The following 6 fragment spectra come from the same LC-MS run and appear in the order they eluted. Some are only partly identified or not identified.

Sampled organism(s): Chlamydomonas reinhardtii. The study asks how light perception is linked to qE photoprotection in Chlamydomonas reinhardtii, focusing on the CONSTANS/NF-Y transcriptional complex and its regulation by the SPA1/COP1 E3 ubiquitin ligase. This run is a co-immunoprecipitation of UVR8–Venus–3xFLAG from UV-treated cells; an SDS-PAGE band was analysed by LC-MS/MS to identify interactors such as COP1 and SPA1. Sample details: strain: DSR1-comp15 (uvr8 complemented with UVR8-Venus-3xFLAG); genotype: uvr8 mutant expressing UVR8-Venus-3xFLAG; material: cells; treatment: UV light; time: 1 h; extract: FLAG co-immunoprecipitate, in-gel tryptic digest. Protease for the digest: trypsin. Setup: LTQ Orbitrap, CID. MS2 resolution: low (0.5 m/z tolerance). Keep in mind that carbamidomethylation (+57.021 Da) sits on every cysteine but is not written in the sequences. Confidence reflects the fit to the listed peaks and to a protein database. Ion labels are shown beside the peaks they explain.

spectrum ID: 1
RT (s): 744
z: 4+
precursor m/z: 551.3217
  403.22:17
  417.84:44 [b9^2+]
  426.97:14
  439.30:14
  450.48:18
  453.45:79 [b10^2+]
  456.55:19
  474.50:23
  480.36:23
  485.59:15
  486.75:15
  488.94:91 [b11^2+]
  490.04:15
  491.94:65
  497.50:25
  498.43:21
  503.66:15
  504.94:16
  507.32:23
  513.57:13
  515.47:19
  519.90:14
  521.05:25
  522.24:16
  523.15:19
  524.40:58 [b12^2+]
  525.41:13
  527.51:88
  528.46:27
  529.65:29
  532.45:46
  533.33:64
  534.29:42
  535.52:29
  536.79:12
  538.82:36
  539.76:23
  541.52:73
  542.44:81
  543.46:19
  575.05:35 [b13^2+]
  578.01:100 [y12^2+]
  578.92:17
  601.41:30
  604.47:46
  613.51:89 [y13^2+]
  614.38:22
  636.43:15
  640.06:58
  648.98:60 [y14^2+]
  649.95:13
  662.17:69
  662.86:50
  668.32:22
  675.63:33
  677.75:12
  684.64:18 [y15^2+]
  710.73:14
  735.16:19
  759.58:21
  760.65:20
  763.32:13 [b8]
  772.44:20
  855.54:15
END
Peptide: AQPKPAAVAAAATAAPGAGLGKRR at M+1 (high)
Monoisotopic mass: 2200.2553 Da; Bonds covered: 6 of 23; Protein match: COP1 (CHLRE_02g085050v5, A0A141CN33); Position in protein: 664-687

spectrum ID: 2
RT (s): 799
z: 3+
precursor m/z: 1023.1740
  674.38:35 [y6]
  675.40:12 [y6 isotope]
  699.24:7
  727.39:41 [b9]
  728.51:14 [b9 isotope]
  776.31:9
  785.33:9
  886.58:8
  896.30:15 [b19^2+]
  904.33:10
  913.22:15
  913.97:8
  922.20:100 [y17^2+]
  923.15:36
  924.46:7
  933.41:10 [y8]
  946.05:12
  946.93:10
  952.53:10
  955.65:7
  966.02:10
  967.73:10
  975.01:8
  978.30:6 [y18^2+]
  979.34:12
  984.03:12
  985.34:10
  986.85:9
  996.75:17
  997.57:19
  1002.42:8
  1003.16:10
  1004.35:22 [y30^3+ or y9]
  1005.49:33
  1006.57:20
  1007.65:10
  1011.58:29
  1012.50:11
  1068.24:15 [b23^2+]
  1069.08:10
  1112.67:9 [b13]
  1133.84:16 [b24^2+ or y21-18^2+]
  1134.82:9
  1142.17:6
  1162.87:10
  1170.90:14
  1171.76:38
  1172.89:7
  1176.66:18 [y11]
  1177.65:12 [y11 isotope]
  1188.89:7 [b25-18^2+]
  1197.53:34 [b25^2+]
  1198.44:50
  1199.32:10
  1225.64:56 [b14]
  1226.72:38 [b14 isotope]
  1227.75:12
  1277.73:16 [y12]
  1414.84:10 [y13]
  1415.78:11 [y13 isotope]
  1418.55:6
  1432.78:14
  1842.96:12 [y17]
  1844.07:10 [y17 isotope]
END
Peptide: GRGAAGAAN(deam)GTVQLPPYAHTTAAMQPSQQSK (medium)

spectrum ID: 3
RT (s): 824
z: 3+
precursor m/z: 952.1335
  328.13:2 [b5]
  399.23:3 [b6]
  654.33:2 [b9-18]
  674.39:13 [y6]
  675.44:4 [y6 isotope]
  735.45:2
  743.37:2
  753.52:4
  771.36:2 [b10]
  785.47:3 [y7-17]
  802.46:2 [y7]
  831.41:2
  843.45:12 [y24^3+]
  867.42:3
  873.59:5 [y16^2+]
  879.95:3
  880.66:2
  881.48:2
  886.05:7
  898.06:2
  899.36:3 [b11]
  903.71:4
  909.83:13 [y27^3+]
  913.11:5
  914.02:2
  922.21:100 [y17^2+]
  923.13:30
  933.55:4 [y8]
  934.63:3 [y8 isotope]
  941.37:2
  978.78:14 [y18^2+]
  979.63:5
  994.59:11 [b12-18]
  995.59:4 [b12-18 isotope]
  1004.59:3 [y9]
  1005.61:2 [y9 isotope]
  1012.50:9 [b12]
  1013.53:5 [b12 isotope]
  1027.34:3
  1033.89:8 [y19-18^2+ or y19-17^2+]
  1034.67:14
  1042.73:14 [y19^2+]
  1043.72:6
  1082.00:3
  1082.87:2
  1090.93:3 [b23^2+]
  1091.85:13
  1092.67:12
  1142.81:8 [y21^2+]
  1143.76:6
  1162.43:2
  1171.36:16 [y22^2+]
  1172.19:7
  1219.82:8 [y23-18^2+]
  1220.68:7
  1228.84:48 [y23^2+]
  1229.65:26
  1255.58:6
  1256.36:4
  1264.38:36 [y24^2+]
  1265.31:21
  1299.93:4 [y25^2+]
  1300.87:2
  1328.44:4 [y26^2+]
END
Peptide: GAAGAAN(deam)GTVQLPPYAHTTAAMQPSQQSK (fairly high)
Monoisotopic mass: 2853.3716 Da; Mass error: +2.5 ppm; Bonds covered: 15 of 28; Protein match: COP1 (CHLRE_02g085050v5, A0A141CN33); Position in protein: 711-739

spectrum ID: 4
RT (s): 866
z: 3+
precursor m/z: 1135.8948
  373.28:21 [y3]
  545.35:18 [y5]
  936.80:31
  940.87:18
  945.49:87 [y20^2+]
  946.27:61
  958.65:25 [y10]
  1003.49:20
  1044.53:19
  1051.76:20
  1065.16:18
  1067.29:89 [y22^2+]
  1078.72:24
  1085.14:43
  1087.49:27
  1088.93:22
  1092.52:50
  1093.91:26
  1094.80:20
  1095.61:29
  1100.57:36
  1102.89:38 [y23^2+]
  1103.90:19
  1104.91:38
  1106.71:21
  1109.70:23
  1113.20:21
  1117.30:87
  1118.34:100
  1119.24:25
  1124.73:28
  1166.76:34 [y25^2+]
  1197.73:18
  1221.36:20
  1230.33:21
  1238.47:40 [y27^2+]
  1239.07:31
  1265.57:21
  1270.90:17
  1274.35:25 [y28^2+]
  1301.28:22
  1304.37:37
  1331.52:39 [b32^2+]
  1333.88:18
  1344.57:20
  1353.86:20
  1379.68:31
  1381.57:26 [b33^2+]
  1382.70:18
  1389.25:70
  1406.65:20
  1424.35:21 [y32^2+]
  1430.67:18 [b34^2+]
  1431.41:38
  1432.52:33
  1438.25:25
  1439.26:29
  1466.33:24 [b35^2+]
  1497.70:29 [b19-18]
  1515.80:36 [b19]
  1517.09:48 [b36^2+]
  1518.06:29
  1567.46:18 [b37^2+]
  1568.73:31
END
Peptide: GSTAAAVAASAAGSGAAGWPRGGSMSGTTASGVVATTPR at M+1 (fairly high)
Monoisotopic mass: 3403.6539 Da; Bonds covered: 14 of 38; Protein match: Response regulatory domain-containing protein (CHLRE_13g602700v5, A0A2K3D199); Position in protein: 925-963

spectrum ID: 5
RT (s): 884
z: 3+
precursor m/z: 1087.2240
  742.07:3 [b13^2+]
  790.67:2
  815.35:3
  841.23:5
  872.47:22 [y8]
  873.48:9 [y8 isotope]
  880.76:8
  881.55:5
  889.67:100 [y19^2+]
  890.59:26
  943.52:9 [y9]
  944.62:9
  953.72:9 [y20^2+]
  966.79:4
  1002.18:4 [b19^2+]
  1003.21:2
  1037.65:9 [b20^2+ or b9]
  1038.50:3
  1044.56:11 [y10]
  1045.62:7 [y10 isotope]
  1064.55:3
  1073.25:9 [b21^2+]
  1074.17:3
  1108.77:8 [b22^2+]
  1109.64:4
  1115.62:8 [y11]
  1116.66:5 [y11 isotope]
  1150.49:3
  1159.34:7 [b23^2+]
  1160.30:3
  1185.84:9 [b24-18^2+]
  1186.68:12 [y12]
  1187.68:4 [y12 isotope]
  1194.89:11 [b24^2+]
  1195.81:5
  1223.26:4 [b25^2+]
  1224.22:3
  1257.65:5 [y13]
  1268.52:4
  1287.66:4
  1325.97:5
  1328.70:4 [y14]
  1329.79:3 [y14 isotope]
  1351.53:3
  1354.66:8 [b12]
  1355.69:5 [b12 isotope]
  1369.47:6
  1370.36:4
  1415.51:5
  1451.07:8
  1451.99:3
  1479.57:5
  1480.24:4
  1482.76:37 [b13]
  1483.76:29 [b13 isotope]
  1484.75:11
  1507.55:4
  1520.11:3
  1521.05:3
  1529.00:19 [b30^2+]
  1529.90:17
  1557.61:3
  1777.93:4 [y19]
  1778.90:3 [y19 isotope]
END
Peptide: M(ox)VLYSN(deam)GRVAFVQPPPSAAAAATAGQQQQVGK (medium)

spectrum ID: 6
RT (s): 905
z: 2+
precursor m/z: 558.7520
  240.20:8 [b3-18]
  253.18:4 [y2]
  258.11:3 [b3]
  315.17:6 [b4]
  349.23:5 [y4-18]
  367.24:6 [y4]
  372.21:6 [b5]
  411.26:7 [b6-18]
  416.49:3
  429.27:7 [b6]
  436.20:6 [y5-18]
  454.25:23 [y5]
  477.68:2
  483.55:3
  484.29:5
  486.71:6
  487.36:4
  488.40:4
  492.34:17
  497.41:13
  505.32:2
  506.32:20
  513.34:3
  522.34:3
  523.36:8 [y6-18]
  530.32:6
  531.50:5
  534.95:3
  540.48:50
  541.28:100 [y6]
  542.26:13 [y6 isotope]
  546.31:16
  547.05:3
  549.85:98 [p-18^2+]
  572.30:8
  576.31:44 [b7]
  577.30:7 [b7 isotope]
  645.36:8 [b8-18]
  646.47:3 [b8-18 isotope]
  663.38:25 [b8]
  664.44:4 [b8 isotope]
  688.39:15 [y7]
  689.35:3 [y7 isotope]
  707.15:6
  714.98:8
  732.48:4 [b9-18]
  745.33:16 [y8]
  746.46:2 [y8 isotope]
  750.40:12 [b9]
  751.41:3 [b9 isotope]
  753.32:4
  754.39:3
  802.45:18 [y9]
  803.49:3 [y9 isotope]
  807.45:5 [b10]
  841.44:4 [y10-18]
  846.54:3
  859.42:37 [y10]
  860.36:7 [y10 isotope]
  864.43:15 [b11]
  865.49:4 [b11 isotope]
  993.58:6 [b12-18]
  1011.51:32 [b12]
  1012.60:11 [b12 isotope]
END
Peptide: GSLGGGFSSGGFS (high)
Monoisotopic mass: 1115.4884 Da; Mass error: +1.0 ppm; Bonds covered: 10 of 12; Protein match: Keratin, type I cytoskeletal 10 (KRT10, P13645); Position in protein: 41-53; Peptide ends: one end was not made by the enzyme